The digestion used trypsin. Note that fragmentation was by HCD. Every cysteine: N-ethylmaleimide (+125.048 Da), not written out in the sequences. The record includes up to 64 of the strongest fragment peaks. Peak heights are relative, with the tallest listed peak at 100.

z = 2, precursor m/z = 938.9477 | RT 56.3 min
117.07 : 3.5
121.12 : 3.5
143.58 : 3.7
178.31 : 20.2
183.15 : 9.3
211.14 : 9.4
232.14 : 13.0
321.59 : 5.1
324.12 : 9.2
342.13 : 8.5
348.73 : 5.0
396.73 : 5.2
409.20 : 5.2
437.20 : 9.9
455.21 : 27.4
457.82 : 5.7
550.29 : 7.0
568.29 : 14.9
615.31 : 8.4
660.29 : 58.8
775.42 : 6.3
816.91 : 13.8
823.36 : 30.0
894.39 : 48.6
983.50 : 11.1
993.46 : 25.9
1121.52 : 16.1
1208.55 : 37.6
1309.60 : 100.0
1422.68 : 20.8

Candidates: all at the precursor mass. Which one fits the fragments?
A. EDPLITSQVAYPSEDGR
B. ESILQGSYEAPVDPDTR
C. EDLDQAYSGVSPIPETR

(A)
In terms of matched b and y ions, the counts are 14 for A, 0 for B and 1 for C.

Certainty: very high
Explained peaks:
ion	m/z
int(PL-CO)	183.15
int(PL)	211.14
y(2)+	232.14
b(3)-H2O+	324.12
b(3)+	342.13
b(4)-H2O+	437.20
b(4)+	455.21
b(5)+	568.29
y(6)+	660.29
y(15)++	816.91
y(7)+	823.36
y(8)+	894.39
b(9)+	983.50
y(9)+	993.46
y(10)+	1121.52
y(11)+	1208.55
y(12)+	1309.60
y(13)+	1422.68